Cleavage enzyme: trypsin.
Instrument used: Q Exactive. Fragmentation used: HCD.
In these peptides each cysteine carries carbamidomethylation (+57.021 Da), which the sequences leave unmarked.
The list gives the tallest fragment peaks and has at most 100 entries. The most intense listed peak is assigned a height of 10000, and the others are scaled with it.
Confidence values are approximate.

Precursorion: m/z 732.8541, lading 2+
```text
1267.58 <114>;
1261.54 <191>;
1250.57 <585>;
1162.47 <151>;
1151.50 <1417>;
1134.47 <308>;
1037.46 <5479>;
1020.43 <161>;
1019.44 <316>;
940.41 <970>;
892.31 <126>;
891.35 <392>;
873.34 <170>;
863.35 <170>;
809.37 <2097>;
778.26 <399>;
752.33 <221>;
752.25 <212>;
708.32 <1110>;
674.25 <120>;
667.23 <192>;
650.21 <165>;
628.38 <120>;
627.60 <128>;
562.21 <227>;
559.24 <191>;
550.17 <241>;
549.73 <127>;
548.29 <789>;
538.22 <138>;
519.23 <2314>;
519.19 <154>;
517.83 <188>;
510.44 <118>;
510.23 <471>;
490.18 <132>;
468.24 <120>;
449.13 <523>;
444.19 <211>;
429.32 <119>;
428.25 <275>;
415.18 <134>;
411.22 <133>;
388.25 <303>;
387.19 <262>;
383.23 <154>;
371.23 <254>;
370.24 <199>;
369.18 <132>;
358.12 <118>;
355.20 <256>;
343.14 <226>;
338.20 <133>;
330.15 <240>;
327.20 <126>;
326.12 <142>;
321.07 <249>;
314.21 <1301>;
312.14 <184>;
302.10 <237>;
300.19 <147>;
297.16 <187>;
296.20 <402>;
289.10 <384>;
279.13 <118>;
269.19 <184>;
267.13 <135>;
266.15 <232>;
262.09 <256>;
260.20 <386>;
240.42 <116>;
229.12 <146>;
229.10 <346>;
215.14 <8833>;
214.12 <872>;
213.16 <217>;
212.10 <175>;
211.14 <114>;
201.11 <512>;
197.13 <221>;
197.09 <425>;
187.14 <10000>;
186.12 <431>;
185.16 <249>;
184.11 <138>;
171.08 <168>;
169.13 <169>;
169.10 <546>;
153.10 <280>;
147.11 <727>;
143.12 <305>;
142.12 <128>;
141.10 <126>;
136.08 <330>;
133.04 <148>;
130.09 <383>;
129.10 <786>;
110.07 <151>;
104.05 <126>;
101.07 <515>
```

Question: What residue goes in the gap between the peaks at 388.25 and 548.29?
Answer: The difference is 160.04, which corresponds to cysteine (C) with carbamidomethylation, residue mass 160.03.

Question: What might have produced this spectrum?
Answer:
- TLVNPMTCCQLK	0.99

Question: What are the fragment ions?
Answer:
imm. Q: 101.07
imm. M: 104.05
y1-H2O: 129.10
y1-NH3: 130.09
imm. C(cam): 133.04
y1: 147.11
int(NP-CO): 184.11
int(LV-CO): 185.16
int(VN-CO): 186.12
a2: 187.14
b2-H2O: 197.13
int(PM-CO): 201.11
int(NP): 212.10
int(LV): 213.16
int(VN): 214.12
b2: 215.14
int(PM): 229.10
y2: 260.20
int(TC): 262.09
int(CQ): 289.10
b3-H2O: 296.20
int(PMT-H2O): 312.14
b3: 314.21
int(CC): 321.07
int(LVN): 327.20
int(PMT): 330.15
int(NPM): 343.14
y3-H2O: 370.24
y3-NH3: 371.23
y3: 388.25
b4-NH3: 411.22
b4: 428.25
int(NPMT): 444.19
int(CCQ): 449.13
int(PMTC): 490.18
y8-H2O^2+: 510.23
y8^2+: 519.23
y4: 548.29
int(TCCQ): 550.17
int(CCQL): 562.21
int(PMTCC): 650.21
y5: 708.32
int(PMTCCQ): 778.26
y6: 809.37
y7: 940.41
y8-H2O: 1019.44
y8-NH3: 1020.43
y8: 1037.46
y9-NH3: 1134.47
y9: 1151.50
y10: 1250.57